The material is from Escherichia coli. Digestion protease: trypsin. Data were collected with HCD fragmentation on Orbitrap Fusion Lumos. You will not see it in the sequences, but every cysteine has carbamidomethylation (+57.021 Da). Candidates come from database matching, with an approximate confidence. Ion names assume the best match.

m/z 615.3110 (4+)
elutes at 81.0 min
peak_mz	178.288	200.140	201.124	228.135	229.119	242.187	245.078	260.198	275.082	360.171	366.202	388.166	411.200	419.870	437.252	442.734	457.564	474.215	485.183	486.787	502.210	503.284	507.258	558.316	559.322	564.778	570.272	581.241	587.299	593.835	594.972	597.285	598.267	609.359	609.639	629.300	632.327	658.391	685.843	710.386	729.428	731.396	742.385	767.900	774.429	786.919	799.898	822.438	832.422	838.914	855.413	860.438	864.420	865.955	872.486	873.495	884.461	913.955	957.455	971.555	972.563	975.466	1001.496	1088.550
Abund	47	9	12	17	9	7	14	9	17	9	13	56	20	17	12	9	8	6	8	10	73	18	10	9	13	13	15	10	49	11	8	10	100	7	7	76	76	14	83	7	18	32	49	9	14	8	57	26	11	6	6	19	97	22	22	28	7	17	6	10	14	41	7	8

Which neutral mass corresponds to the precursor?
Using (m/z − 1.00728) × 4, the mass is 2457.215 Da.

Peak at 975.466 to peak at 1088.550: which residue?
Measured gap 113.084 versus residue mass 113.084: a match to leucine or isoleucine (L/I).

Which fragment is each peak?
a2 at 201.124; b2 at 229.119; y2-H2O at 242.187; int DE at 245.078; y2 at 260.198; y6++ at 366.202; b10+++ at 419.870; b7++ at 442.734; b11+++ at 457.564; y4 at 503.284; b9++ at 564.778; b15+++ at 609.639; b10++ at 629.300; y5 at 632.327; b11++ at 685.843; y6 at 731.396; b12++ at 742.385; b13++ at 799.898; b14-H2O++ at 855.413; y7 at 860.438; b14++ at 864.420; b7 at 884.461; b15++ at 913.955; y8-H2O at 957.455; y8 at 975.466; y9 at 1088.550

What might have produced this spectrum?
LDRDIRDPM(ox)ELLDEVENELK
Reliability: very high, 99%
Not ruled out: nothing close

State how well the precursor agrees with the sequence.
Calculated m/z 615.3087 implies an error of +3.7 ppm.

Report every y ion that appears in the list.
y2, y4, y5, y6, y7, y8 and y9.

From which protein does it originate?
Peptide chain release factor 3 (prfC, P0A7I6), residues 144 to 163.